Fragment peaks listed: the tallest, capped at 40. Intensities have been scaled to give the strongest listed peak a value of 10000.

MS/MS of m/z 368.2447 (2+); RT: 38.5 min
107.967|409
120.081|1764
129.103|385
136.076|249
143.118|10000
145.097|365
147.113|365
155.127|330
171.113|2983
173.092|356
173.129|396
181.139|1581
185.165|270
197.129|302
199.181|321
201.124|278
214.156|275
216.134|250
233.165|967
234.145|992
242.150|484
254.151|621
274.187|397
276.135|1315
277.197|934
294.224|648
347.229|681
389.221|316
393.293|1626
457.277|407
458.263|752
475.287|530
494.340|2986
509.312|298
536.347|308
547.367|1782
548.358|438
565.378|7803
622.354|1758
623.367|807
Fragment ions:
143.118: a2
145.097: AT-CO internal
171.113: b2
173.092: AT internal
173.129: TV-CO internal
181.139: y1
201.124: TV internal
214.156: a3
242.150: b3
274.187: y5-H2O++
277.197: y2-NH3
294.224: y2
393.293: y3
494.340: y4
547.367: y5-H2O
565.378: y5
Potential peptides: {"GLATVIR(+6.02)": 0.99}
Modified residues: a heavy SILAC label on R7 | Monoisotopic mass: 734.4746 Da | Intensity explained: 69% | Bonds covered: 5 of 6 | Protein: Staphylococcal nuclease domain-containing protein 1 (SND1, Q7KZF4) | Protein positions: 458-464 | Protein's organism: Homo sapiens

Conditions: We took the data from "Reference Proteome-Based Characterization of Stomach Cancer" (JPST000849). Source species: Homo sapiens. Conditions of this sample: strain: MKN-45; material: cells; health: stomach cancer; fraction: fraction 7. Proteins were digested with trypsin. How were the spectra acquired? On Q Exactive, using HCD.